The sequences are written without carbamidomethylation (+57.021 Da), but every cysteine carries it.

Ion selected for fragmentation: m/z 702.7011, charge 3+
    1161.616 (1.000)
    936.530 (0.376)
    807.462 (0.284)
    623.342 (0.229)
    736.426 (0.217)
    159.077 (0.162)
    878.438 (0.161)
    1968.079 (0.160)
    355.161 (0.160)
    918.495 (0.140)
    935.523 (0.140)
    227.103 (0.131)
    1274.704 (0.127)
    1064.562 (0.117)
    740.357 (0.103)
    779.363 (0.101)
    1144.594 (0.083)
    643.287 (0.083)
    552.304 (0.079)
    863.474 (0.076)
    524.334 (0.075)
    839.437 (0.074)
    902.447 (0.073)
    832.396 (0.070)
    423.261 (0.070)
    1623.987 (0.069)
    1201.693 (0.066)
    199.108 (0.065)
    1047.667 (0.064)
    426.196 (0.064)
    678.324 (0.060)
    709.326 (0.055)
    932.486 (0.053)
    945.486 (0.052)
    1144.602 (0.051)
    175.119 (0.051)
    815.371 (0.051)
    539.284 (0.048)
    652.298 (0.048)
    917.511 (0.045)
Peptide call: SAAGCTIK(carb)LPEQAIAEYLK
Conf.: probable, 90%
Molecular formula: C92H152N24O30S
Mass error: -0.6 ppm
Matched intensity: 67%
Protein: Aconitate hydratase B (acnB, Q9I2V5)
Residues: 606-624
Organism: Pseudomonas aeruginosa
Order not fixed by the main ion series: S1-A2, A3-K8, Y17-K19
Peak identities:
mz,ion
159.077,b2
199.108,internal PE-CO
227.103,internal PE
355.161,internal PEQ
423.261,y3
426.196,internal PEQA
539.284,internal PEQAI
552.304,y4
623.342,y5
643.287,b7-H2O
736.426,y6
807.462,y7
815.371,b8-NH3
832.396,b8
917.511,y8-H2O
918.495,y8-NH3
935.523,y8
945.486,b9
1064.562,y9
1144.594,y10-NH3
1161.616,y10
1274.704,y11

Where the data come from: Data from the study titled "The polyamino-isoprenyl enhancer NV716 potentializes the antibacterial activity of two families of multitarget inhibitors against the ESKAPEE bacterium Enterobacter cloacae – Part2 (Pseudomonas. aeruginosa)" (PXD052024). Species: Pseudomonas aeruginosa BWHPSA046. Sample conditions: strain: PAO1; material: total cell lysate; extract: streptavidin enrichment of desthiobiotin-clicked proteins. The proteins underwent trypsin digestion. Analysis was carried out on Q Exactive Plus. Fragments with a clear isotope pattern were recalculated as singly charged ions.